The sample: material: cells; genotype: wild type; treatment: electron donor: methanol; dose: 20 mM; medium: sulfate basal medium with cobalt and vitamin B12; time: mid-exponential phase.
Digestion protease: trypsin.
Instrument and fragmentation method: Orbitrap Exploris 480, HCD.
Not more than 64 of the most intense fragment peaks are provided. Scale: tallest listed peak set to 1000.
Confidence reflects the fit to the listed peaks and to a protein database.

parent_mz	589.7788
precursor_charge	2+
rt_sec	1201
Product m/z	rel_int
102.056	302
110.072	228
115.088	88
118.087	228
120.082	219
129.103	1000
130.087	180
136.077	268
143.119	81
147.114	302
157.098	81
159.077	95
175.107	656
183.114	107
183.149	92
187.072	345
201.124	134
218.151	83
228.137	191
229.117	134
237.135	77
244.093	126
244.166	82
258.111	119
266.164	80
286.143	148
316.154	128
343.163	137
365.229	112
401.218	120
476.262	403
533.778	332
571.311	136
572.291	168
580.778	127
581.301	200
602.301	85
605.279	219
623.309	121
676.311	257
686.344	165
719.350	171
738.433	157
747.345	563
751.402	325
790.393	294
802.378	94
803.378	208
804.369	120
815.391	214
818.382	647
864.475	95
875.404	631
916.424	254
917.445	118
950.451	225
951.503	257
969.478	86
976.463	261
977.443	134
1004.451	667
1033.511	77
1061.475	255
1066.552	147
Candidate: GRFEDAAAGEGV
ID confidence: 0.99
Close rivals: none found
Elemental formula: C49H75N15O19
Monoisotopic mass: 1177.5364 Da
Error: +5.7 ppm
Cleavages seen: 7 of 11
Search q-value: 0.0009
Precursor neutral mass: 1177.543 Da
Order not shown by the fragments: G1-D5
Peak annotations: 118.09 y1 +V, 175.11 y2 +G, 605.28 b5, 676.31 b6 +A, 747.35 b7 +A, 818.38 b8 +A, 875.40 b9 +G, 1004.45 b10 +E, 1061.48 b11 +G, 157.10 y2-H2O, 286.14 y3-H2O, 343.16 y4-H2O, 719.35 a7, 790.39 a8, 580.78 precursor-H2O^2, 244.09 int GEG, 258.11 int DAA, 102.06 immonium E, 120.08 immonium F
Probably co-isolated: LDSLKEEFAK, charge 2, m/z 590.32; its peaks: 147.11 y1, 218.15 y2, 316.15 b3, 623.31 y5, 751.40 y6, 1066.55 y9